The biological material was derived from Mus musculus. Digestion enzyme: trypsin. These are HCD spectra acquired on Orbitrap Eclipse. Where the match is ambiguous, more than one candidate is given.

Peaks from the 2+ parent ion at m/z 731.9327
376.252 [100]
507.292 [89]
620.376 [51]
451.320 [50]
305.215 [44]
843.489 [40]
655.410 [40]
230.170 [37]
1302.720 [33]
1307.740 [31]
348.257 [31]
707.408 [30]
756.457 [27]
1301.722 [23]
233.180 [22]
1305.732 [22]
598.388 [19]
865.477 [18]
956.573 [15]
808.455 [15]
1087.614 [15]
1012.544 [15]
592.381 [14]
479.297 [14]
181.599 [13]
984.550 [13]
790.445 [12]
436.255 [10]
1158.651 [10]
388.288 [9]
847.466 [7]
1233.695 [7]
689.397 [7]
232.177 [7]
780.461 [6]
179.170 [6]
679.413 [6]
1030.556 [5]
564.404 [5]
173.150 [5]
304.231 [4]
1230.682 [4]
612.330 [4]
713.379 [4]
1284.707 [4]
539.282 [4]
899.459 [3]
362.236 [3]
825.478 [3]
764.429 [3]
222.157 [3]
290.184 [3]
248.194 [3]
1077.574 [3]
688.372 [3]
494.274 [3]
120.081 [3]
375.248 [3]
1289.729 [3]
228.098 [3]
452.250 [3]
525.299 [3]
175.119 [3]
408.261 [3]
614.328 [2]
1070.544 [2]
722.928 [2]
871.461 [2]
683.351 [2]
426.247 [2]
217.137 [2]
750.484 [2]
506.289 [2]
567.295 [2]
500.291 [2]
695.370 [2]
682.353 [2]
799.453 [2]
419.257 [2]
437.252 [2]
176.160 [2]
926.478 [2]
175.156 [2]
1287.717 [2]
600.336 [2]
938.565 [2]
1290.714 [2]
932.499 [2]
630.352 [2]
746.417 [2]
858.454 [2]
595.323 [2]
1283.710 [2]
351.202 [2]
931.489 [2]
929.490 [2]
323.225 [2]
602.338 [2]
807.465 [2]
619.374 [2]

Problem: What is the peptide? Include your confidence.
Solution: (tmtpro)-AMLSTGFK(tmtpro), confident

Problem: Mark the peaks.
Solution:
m/z 376.252: b1
m/z 507.292: b2
m/z 620.376: b3
m/z 451.320: y1
m/z 305.215: cleaved tag
m/z 843.489: y5
m/z 655.410: y3
m/z 348.257: a1
m/z 707.408: b4
m/z 756.457: y4
m/z 598.388: y2
m/z 865.477: b6
m/z 956.573: y6
m/z 808.455: b5
m/z 1087.614: y7
m/z 1012.544: b7
m/z 592.381: a3
m/z 479.297: a2
m/z 984.550: a7
m/z 790.445: b5-18
m/z 847.466: b6-18
m/z 689.397: b4-18
m/z 780.461: a5
m/z 679.413: a4
m/z 825.478: y5-18
m/z 120.081: imm(F)
m/z 722.928: prec-18^2+
m/z 938.565: y6-18